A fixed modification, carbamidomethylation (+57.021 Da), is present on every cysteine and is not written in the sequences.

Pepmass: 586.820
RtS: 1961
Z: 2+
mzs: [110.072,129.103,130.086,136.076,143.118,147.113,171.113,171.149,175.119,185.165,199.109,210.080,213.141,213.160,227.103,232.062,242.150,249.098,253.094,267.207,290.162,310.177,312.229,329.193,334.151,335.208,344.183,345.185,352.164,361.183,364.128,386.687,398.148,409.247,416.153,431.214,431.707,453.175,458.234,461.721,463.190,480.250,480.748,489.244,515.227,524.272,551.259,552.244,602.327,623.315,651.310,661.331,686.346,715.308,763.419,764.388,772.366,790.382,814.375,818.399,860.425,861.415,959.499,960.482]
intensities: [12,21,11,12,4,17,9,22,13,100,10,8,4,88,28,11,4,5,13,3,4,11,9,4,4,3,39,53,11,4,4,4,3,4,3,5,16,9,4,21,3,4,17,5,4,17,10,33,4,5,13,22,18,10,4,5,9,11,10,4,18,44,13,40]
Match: VLVAQ[+0.9840]HDVYK 0.99
Elemental formula: C54H85N13O16 | Calculated monoisotopic mass: 1171.6237 Da | Taxon: Homo sapiens | Precursor neutral mass: 1171.625 Da
Peak assignments:
  110.072 immonium H
  129.103 y1-H2O
  130.086 y1-NH3
  136.076 immonium Y
  143.118 int VA-CO
  147.113 y1
  171.113 int VA
  185.165 a2
  213.160 b2
  253.094 int HD
  310.177 y2
  312.229 b3
  352.164 int HDV
  386.687 y6-H2O^2
  409.247 y3
  431.214 y7^2
  453.175 int AQ[+0.9840]HD
  480.748 y8^2
  515.227 int HDVY
  524.272 y4
  661.331 y5
  764.388 b7
  772.366 y6-H2O
  790.382 y6
  861.415 y7
  960.482 y8

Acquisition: The sample analysed here came from Homo sapiens. The protein sample was treated with trypsin for digestion. The fragments were produced by HCD.